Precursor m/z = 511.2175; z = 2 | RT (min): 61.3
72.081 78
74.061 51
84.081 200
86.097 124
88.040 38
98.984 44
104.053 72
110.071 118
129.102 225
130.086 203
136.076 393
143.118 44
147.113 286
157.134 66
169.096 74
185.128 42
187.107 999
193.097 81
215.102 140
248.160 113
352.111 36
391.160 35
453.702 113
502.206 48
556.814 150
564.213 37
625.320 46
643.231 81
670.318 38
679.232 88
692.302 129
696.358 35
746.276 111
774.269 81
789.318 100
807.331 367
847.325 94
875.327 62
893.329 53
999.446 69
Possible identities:
* DVDGAYMTK and a sodium ion in place of a proton (+21.982 Da), position not fixed by the fragments (confidence 0.90)
Protein: Keratin, type II cytoskeletal 1 (KRT1, P04264)
Protein's organism: Homo sapiens
Interpreted peaks: 72.081 -> imm V, 74.061 -> imm T, 84.081 -> imm K-NH3, 88.040 -> a1, 104.053 -> imm M, 129.102 -> y1-H2O, 130.086 -> y1-NH3, 136.076 -> imm Y, 147.113 -> y1, 187.107 -> a2, 215.102 -> b2, 248.160 -> y2, 352.111 -> b3, 453.702 -> y8++, 502.206 -> p-H2O++, 643.231 -> b6, 670.318 -> y6, 746.276 -> a7, 774.269 -> b7, 789.318 -> y7-H2O, 807.331 -> y7, 847.325 -> a8, 875.327 -> b8

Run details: This sample is of Arabidopsis thaliana origin. The sample: material: seedling nuclei; time: 10 days old; treatment: GFP immunoprecipitation; extract: anti-GFP pull-down of cross-linked nuclear extract. The enzyme used for digestion was trypsin. Instrument and fragmentation method: Q Exactive, HCD.